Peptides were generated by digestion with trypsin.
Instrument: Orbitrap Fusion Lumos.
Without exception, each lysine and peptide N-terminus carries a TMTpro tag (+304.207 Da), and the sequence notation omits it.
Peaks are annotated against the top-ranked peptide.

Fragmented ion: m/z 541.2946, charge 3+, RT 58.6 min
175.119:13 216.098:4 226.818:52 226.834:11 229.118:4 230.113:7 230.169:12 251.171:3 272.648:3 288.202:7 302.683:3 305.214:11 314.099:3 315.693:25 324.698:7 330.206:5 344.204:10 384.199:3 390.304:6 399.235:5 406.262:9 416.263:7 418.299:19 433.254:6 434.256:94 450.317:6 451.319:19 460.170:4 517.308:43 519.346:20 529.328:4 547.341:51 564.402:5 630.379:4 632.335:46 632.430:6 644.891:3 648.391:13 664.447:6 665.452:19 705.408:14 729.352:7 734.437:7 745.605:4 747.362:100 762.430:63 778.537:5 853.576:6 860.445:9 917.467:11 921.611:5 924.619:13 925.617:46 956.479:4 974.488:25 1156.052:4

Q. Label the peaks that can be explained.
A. y1 = 175.119 | TGG internal = 216.098 | LD internal = 229.118 | TQ internal = 230.113 | y2 = 288.202 | whole tag = 305.214 | y3-NH3 = 399.235 | a1 = 406.262 | y3 = 416.263 | b1 = 434.256 | DDTQ internal = 460.170 | y4 = 517.308 | a2 = 519.346 | b2-H2O = 529.328 | b2 = 547.341 | b3-H2O = 630.379 | y5 = 632.335 | b3 = 648.391 | b4 = 705.408 | y6-H2O = 729.352 | a5 = 734.437 | y6 = 747.362 | b5 = 762.430 | y7 = 860.445 | y8 = 917.467 | y9-H2O = 956.479 | y9 = 974.488

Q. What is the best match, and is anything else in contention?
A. EITGGLDDTQLR (high, 99%)

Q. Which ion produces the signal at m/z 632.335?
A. At m/z 632.335 the ion is y5, which denotes the last 5 residues (DTQLR), charge 1+.